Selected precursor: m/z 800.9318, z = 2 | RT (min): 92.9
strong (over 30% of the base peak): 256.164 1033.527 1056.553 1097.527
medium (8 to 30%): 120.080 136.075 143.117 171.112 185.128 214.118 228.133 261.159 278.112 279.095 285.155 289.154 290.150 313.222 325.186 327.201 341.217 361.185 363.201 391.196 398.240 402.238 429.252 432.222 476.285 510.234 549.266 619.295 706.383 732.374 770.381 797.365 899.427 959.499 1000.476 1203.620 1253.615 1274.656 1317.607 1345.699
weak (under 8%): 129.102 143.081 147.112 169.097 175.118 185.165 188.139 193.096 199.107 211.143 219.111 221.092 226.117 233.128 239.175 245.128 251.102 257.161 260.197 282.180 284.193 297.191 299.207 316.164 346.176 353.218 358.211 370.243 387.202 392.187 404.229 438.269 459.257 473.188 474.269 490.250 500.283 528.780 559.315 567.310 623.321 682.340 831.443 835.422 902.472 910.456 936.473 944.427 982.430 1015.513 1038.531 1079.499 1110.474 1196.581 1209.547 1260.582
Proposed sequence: AAIAAFPGAVLEDDIK, 99%
PTMs: none
Theoretical neutral mass: 1599.8508 Da
Precursor mass error: -1.1 ppm
Share of listed intensity explained: 31%
Backbone bonds with an ion: 13 of 15
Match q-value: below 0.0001
From protein: Aspartate-semialdehyde dehydrogenase (asd, P10539)
Residues whose order the peaks leave open: none
Ion assignments: 1056.55 -> y10, 256.16 -> b3, 327.20 -> b4, 1203.62 -> y11, 341.22 -> internal GAVL, 732.37 -> y6, 398.24 -> b5, 290.15 -> internal AAF, 1274.66 -> y12, 228.13 -> internal GAV, 120.08 -> F immonium, 325.19 -> internal PGAV, 959.50 -> y9, 1345.70 -> y13, 619.30 -> y5, 226.12 -> internal PGA, 490.25 -> y4, 370.24 -> a5, 831.44 -> y7, 387.20 -> internal AAFP, 260.20 -> y2, 143.08 -> b2, 567.31 -> internal PGAVLE, 438.27 -> internal PGAVL, 299.21 -> a4, 129.10 -> y1-H2O, 147.11 -> y1, 902.47 -> y8, 316.16 -> internal AFP, 473.19 -> internal LEDD, 528.78 -> y10^2

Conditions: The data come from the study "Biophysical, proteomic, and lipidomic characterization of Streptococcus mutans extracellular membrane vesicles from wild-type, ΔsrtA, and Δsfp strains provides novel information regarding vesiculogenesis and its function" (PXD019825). Taxonomy: Streptococcus mutans serotype C. Conditions of this sample: material: cytoplasmic membrane; medium: Terleckyj defined medium; genotype: srtA deletion. The proteins had been digested by trypsin. Run on Q Exactive HF.